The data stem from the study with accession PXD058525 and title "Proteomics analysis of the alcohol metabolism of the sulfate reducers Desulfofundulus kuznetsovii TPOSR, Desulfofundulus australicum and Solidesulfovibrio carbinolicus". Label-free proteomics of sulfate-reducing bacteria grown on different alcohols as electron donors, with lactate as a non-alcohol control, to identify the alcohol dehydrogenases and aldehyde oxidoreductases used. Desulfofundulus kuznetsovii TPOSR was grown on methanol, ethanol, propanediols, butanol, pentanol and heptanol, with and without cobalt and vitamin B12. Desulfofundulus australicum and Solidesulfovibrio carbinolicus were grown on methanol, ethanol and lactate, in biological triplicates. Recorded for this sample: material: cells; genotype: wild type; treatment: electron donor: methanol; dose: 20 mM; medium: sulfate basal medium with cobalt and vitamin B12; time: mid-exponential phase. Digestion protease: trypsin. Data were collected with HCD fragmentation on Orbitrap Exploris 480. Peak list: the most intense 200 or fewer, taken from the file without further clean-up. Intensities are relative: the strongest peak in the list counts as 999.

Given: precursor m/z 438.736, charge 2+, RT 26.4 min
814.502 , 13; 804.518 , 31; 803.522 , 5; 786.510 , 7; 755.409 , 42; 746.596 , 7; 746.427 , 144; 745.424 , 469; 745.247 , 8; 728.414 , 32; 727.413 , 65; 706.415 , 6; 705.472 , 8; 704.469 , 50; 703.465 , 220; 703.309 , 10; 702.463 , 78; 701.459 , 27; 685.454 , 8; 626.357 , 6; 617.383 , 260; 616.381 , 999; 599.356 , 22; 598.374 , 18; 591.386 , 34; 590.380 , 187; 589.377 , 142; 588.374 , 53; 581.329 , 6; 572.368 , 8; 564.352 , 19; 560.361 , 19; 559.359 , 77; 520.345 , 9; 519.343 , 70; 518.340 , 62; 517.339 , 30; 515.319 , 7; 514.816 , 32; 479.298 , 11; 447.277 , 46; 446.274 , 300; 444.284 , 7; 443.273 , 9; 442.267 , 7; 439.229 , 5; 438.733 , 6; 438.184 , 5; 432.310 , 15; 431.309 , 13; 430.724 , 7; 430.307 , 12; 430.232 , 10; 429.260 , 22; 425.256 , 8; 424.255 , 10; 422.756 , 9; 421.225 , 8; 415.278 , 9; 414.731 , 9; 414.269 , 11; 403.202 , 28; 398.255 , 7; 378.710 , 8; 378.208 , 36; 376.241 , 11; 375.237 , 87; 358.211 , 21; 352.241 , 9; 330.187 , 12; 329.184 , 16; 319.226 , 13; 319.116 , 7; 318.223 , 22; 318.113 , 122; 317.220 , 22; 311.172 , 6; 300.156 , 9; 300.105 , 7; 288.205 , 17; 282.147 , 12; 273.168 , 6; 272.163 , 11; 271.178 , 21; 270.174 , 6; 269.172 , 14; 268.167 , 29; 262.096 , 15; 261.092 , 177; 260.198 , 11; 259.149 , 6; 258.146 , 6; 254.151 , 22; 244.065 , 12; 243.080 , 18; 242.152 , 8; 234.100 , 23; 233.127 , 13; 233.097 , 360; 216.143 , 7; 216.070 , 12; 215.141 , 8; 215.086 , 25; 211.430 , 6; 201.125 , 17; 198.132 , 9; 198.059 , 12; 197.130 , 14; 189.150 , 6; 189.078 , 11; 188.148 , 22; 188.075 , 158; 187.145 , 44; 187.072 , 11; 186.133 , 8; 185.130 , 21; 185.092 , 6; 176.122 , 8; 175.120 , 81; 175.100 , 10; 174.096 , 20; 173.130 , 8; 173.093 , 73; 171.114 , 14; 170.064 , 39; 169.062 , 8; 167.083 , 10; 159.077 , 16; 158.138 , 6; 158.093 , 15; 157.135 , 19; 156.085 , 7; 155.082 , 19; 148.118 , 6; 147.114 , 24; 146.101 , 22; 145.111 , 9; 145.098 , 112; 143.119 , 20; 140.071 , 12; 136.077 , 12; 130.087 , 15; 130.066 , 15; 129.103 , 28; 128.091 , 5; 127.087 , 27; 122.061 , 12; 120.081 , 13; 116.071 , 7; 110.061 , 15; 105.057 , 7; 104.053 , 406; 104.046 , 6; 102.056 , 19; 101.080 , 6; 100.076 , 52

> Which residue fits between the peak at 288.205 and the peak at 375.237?
It works out to 87.032, which fits serine (S) (residue mass 87.032).

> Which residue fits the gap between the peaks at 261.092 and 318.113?
The gap equals 57.021 and corresponds to glycine (G), which has a residue mass of 57.021.

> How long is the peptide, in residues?
Residues: 8.

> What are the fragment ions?
102.056 (imm(E)) | 104.053 (imm(M)) | 105.057 (imm(M) isotope) | 143.119 (int GL-CO) | 157.135 (int LA-CO) | 158.093 (y1-NH3+) | 158.138 (int LA-CO isotope) | 159.077 (int AS) | 169.062 (int EG-H2O) | 171.114 (int GL) | 173.130 (int SL-CO) | 175.120 (y1+) | 176.122 (y1+ isotope) | 185.130 (int LA) | 186.133 (int LA isotope) | 187.072 (int EG) | 201.125 (int SL) | 233.097 (a2+) | 234.100 (a2+ isotope) | 242.152 (int GLA) | 243.080 (b2-H2O+) | 254.151 (int LAS-H2O) | 261.092 (b2+) | 262.096 (b2+ isotope) | 271.178 (y2-NH3+) | 272.163 (int LAS) | 282.147 (int EGL-H2O) | 288.205 (y2+) | 300.105 (b3-H2O+) | 300.156 (int EGL) | 318.113 (b3+) | 319.116 (b3+ isotope) | 329.184 (int GLAS) | 358.211 (y3-NH3+) | 375.237 (y3+) | 376.241 (y3+ isotope) | 438.733 (prec++) | 446.274 (y4+) | 447.277 (y4+ isotope) | 559.359 (y5+) | 560.361 (y5+ isotope) | 598.374 (y6-H2O+) | 599.356 (y6-NH3+) | 616.381 (y6+) | 617.383 (y6+ isotope) | 727.413 (y7-H2O+) | 728.414 (y7-H2O+ isotope) | 745.424 (y7+) | 746.427 (y7+ isotope)

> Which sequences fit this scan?
- MEGLASLR | secure

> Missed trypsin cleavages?
No missed sites.

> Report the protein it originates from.
Small ribosomal subunit protein uS5 (rpsE, A0A4P6HNS7, Solidesulfovibrio carbinolicus), residues 139 to 146.

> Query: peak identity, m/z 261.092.
The identity of the m/z 261.092 peak is b2+: the first 2 residues (ME), charge 1+.